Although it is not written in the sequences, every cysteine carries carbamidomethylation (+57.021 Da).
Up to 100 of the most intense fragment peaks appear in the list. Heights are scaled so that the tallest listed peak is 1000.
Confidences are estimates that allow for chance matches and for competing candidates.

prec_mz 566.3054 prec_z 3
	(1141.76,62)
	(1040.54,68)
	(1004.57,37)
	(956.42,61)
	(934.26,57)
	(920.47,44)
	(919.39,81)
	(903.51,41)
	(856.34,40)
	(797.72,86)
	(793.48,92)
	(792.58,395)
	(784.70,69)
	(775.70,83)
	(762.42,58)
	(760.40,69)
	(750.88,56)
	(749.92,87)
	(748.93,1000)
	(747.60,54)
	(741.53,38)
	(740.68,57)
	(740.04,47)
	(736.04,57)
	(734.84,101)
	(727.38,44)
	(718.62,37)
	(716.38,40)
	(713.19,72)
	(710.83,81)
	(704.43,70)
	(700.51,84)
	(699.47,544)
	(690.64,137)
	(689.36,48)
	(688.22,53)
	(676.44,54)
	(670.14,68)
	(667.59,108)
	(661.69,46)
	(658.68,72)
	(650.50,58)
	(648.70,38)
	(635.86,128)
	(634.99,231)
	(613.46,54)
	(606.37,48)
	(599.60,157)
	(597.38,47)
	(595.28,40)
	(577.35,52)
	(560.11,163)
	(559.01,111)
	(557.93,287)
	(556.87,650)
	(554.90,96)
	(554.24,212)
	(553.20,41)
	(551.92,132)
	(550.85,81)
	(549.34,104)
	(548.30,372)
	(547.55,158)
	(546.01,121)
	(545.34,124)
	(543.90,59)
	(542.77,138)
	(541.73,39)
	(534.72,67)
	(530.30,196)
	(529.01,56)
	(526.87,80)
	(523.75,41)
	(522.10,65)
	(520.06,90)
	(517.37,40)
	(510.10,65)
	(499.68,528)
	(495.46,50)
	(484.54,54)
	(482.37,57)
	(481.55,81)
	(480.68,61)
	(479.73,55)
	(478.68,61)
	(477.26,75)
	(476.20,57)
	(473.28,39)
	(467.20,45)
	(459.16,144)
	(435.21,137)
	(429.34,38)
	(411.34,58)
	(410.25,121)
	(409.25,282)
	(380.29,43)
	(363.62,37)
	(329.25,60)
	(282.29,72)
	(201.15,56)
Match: ISVEALKPSDTFPHR
Confidence: 0.99
Precursor error: -0.0 ppm; Cleavages seen: 10 of 14; Source protein: Glycine cleavage system P protein (KP509_33G048300, A0A8T2QQG9); Species: Ceratopteris richardii; Cleavage: one end was not made by the enzyme; Residues whose order the peaks leave open: P8-D10, P13-R15
Annotated peaks:
mz,ion
201.15,b2
409.25,y3
429.34,b4
499.68,y13+++
542.77,y9++
599.60,y10++
613.46,b6
634.99,y11++
699.47,y12++
748.93,y13++
792.58,y14++
956.42,y8
1040.54,b10
1141.76,b11

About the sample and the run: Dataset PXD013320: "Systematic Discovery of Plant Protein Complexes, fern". The sample originates from Ceratopteris richardii. Conditions of this sample: run type: fraction series; material: frond extract; extract: native extract, size exclusion chromatography. Peptides were produced with trypsin as the protease. The mass spectrometer used for acquisition was Orbitrap Fusion. MS2 resolution: low (0.5 m/z tolerance).